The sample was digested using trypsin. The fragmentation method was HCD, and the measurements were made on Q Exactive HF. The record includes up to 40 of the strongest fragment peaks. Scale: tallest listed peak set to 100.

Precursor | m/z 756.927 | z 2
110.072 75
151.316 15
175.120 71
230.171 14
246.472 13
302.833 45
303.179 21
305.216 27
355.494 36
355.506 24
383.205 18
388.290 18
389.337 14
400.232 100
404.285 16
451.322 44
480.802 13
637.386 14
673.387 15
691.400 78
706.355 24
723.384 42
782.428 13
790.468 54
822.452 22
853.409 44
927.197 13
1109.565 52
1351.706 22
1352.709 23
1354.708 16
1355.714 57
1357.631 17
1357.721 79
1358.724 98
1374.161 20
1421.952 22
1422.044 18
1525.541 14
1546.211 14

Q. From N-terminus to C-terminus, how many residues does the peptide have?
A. Residues: 11.

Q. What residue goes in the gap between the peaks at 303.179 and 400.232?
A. The observed gap, 97.053, agrees with the residue mass of proline (P), 97.053.

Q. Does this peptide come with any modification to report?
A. Yes. What should be reported: a TMTpro tag on the N-terminus.

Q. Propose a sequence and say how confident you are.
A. [TMTpro]-VASEVPPEPQR, 99%

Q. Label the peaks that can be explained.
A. 175.120 -> y1, 303.179 -> y2, 400.232 -> y3, 723.384 -> y6, 822.452 -> y7, 1109.565 -> y10, 404.285 -> b1, 691.400 -> b4, 790.468 -> b5, 383.205 -> y3-NH3, 706.355 -> y6-NH3, 673.387 -> b4-H2O, 305.216 -> cleaved tag

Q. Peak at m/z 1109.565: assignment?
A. For m/z 1109.565, the assignment is y10: the last 10 residues (ASEVPPEPQR), charge 1+.

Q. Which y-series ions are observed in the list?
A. y1, y2, y3, y6, y7 and y10.

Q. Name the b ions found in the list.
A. b1, b4 and b5.